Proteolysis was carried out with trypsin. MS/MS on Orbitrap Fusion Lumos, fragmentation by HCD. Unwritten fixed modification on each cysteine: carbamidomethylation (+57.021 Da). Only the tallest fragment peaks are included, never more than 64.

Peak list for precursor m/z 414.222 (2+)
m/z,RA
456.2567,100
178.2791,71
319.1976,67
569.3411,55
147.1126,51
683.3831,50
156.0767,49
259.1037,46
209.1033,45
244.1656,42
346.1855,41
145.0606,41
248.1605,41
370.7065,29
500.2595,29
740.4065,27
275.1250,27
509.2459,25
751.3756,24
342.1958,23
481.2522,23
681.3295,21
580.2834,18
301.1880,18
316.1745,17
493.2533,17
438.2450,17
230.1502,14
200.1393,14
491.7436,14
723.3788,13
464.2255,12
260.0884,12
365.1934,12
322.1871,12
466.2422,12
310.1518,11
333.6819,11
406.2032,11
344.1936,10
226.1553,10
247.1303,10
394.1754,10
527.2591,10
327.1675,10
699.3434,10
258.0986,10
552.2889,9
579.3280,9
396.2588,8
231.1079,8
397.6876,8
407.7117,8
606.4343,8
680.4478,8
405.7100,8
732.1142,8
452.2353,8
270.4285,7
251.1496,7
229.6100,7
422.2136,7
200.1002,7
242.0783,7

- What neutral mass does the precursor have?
  826.429 Da, obtained as 2 × (m/z − 1.00728).

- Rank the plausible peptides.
  SGNIHATK, secure, 99%

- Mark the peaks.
  - 145.0606: b(2)
- 147.1126: y(1)
- 209.1033: HA internal
- 230.1502: y(2)-H2O
- 231.1079: a(3)
- 242.0783: b(3)-NH3
- 248.1605: y(2)
- 251.1496: IH internal
- 259.1037: b(3)
- 301.1880: y(3)-H2O
- 310.1518: HAT internal
- 319.1976: y(3)
- 322.1871: IHA internal
- 333.6819: y(6)-NH3++
- 342.1958: y(6)++
- 365.1934: NIH internal
- 370.7065: y(7)++
- 405.7100: parent-NH3++
- 422.2136: GNIH internal
- 438.2450: y(4)-H2O
- 456.2567: y(4)
- 481.2522: a(5)
- 509.2459: b(5)
- 552.2889: a(6)
- 569.3411: y(5)
- 580.2834: b(6)
- 681.3295: b(7)
- 683.3831: y(6)
- 723.3788: y(7)-NH3
- 740.4065: y(7)